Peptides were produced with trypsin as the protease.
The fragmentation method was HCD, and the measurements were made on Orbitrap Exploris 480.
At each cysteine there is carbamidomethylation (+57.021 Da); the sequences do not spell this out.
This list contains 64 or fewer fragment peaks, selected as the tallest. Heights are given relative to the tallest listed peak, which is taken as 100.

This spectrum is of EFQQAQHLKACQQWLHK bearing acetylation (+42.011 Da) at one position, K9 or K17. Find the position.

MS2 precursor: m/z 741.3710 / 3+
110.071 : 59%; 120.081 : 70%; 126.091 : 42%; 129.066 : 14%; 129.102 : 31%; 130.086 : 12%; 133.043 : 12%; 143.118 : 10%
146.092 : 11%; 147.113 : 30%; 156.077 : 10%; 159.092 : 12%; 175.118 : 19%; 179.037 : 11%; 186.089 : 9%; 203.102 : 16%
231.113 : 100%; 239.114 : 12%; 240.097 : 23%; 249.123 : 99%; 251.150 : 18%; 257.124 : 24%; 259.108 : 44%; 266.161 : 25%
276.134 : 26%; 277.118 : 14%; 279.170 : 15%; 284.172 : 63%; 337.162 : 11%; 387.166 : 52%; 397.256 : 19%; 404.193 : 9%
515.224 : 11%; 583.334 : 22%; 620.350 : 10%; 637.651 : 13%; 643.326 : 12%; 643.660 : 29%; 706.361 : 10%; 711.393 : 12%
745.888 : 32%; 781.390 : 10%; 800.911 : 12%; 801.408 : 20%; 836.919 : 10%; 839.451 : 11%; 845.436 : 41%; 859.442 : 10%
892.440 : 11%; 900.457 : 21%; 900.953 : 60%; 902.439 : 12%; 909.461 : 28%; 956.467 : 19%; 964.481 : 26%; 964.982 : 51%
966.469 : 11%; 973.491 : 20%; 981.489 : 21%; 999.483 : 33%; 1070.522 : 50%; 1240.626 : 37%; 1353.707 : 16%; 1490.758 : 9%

y2 at 284.172, y7 at 999.483 and y8 at 1070.522 will fit K9 but will not fit K17. The modification resides on K9; written in full, EFQQAQHLK(+42.01)ACQQWLHK.

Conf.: 0.90
Ions assigned: 249.12 (a2); 120.08 (immonium F); 284.17 (y2); 900.95 (y14-NH3++); 110.07 (immonium H); 387.17 (b3-H2O); 964.98 (y15-NH3++); 1070.52 (y8); 259.11 (b2-H2O); 126.09 (immonium K(ac)-NH3); 845.44 (y13++); 1240.63 (y9); 999.48 (y7); 745.89 (y11++); 129.10 (y1-H2O); 147.11 (y1); 909.46 (y14++); 276.13 (internal FQ); 266.16 (y2-H2O); 257.12 (internal QQ); 583.33 (y4); 973.49 (y15++); 801.41 (y12-NH3++); 397.26 (y3); 251.15 (internal HL); 1353.71 (y10); 277.12 (b2); 159.09 (immonium W); 130.09 (y1-NH3); 711.39 (y5); 133.04 (immonium C(cam)); 515.22 (b4-H2O); 839.45 (y6); 337.16 (internal AQH); 836.92 (y13-NH3++); 143.12 (immonium K(ac)); 404.19 (internal FQQ); 1490.76 (y11)